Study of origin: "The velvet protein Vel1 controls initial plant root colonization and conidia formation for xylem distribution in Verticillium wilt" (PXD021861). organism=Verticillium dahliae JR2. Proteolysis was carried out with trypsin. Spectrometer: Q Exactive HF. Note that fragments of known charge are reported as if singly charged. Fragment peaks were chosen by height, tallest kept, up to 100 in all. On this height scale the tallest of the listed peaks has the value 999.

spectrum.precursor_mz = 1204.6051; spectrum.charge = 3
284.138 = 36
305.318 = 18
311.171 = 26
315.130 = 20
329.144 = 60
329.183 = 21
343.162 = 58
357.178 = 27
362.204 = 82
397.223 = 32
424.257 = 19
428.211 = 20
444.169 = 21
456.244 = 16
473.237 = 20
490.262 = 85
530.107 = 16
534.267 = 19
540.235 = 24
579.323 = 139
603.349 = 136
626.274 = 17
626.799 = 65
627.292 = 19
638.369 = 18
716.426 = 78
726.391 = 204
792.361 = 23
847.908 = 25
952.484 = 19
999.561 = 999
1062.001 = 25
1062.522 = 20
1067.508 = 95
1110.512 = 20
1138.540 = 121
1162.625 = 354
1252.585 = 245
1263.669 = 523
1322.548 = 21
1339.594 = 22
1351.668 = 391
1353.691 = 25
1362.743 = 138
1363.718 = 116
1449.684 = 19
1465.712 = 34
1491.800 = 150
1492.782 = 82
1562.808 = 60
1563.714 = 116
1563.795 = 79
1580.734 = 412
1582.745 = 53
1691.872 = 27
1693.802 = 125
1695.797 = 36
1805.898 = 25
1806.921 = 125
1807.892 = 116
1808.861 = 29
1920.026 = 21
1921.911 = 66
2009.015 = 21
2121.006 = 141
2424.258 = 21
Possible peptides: {"(cam)-LASLHFPEDANVNDILDQAEVTYPWLLQSGAK": "65%"}
Marked peaks: 362.204 y4, 490.262 y5, 603.349 y6, 716.426 y7, 999.561 y9, 1162.625 y10, 1263.669 y11, 1362.743 y12, 1491.800 y13, 1562.808 y14, 1805.898 y16, 329.183 b3, 579.323 b5, 726.391 b6, 952.484 b8, 1067.508 b9, 534.267 b9 2+, 1138.540 b10, 1252.585 b11, 626.799 b11 2+, 1351.668 b12, 1465.712 b13, 1580.734 b14, 1693.802 b15, 1806.921 b16, 1921.911 b17, 2121.006 b19, 473.237 y5-NH3, 311.171 b3-H2O, 424.257 b4-H2O, 1563.714 b14-NH3, 284.138 PW internal, 315.130 DQA internal, 329.144 VND internal, 343.162 NDI internal, 357.178 LDQ internal, 397.223 PWL internal, 428.211 LDQA internal, 444.169 DQAE internal, 456.244 NDIL internal, 626.274 PEDANV internal, 638.369 PWLLQ internal